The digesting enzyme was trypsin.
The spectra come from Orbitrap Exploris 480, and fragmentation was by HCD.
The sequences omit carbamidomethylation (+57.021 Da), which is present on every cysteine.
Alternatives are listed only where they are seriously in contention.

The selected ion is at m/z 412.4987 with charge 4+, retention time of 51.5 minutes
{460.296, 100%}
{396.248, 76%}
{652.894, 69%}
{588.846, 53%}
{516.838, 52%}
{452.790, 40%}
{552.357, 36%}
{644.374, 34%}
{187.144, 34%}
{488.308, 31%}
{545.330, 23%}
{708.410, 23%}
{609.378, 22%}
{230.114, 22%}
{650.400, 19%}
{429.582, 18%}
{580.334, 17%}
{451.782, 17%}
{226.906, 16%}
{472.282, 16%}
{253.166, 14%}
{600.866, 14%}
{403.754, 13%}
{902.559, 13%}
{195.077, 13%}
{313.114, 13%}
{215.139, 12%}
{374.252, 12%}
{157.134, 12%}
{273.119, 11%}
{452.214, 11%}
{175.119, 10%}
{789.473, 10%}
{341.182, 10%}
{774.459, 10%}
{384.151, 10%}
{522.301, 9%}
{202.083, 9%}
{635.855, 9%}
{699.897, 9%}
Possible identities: {"ITQSNAILRYIARK": "50%", "LTQSNAIIRYIARK": "50%"}
Mass alone cannot separate the I and L versions.
Neutral mass: 1645.966 Da
What each peak is for the first candidate: 187.144 -> a(2), 202.083 -> internal SN, 215.139 -> b(2), 230.114 -> internal TQ, 273.119 -> internal SNA, 374.252 -> y(3), 403.754 -> y(6)++, 451.782 -> y(7)-NH3++, 460.296 -> y(7)++, 516.838 -> y(8)++, 552.357 -> y(9)++, 600.866 -> y(10)-NH3++, 609.378 -> y(10)++, 650.400 -> y(5), 652.894 -> y(11)++, 708.410 -> y(12)-NH3++, 789.473 -> y(6)-NH3, 902.559 -> y(7)-NH3